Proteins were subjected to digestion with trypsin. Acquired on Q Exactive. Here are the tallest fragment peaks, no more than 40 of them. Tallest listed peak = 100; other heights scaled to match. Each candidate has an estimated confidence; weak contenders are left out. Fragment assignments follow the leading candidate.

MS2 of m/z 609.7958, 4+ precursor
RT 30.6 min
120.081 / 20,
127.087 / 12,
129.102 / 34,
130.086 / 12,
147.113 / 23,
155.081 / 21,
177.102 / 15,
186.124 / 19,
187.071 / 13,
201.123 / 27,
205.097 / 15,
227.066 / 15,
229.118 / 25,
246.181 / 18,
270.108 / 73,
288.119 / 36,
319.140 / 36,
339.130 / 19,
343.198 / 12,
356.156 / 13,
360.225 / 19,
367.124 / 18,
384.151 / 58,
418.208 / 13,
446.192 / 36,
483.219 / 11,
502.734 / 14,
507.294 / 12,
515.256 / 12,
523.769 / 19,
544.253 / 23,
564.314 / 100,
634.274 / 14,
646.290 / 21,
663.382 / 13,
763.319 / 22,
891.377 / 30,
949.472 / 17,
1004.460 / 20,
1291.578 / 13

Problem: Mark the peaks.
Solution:
120.081 → immonium F
127.087 → int PG-CO
129.102 → y1-H2O
130.086 → y1-NH3
147.113 → y1
155.081 → int PG
177.102 → int GF-CO
187.071 → int EG
201.123 → a2
205.097 → int GF
229.118 → b2
246.181 → y2
270.108 → int PGD
288.119 → int TEG
319.140 → int GFN
343.198 → y3-NH3
360.225 → y3
384.151 → int PGDN
418.208 → int NVGF
446.192 → b7++
483.219 → int PGDNV
502.734 → b8++
507.294 → y4
515.256 → y10-NH3++
523.769 → y10++
544.253 → b9-H2O++
564.314 → y5
634.274 → b5
646.290 → b11++
663.382 → y6
763.319 → b6
891.377 → b7
949.472 → y9
1004.460 → b8
1291.578 → b11

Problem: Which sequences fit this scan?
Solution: VEMHHEQLTEGVPGDNVGFNVK 99%